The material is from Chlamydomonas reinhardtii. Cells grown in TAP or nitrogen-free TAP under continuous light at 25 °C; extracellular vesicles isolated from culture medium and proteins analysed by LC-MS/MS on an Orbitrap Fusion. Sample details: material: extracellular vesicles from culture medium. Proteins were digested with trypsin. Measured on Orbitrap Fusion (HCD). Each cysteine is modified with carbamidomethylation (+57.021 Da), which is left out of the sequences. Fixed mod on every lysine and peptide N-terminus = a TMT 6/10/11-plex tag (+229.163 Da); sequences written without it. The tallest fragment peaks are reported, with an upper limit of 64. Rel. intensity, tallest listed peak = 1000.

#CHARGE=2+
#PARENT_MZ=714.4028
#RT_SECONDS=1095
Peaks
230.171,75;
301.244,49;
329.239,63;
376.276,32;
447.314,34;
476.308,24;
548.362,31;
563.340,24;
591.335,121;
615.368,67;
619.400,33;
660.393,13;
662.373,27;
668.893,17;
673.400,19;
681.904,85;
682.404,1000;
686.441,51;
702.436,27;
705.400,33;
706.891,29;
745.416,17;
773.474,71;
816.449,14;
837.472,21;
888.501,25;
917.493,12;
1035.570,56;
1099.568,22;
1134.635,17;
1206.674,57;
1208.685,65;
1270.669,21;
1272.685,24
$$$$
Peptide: VFDAM(ox)ATAK, probability 99%
Modifications: oxidation on M5 | Elemental formula: C58[13C]8H108N12[15N]2O18S | Backbone bonds with an ion: 8 of 8 | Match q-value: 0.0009 | Precursor neutral mass: 1426.791 Da
Peak labels: precursor-CH4SO^2 682.404, b3 591.335, tag ion 230.171, y6-CH4SO 773.474, b1 329.239, y8-CH4SO 1035.570, a1 301.244, y2 447.314, y4 619.400, precursor-H2O^2 705.400, y1 376.276, y3 548.362, y5-CH4SO 702.436, b4 662.373, y7-CH4SO 888.501, a3 563.340, b2 476.308, y8 1099.568, y6 837.472, b6-CH4SO 816.449, b7-CH4SO 917.493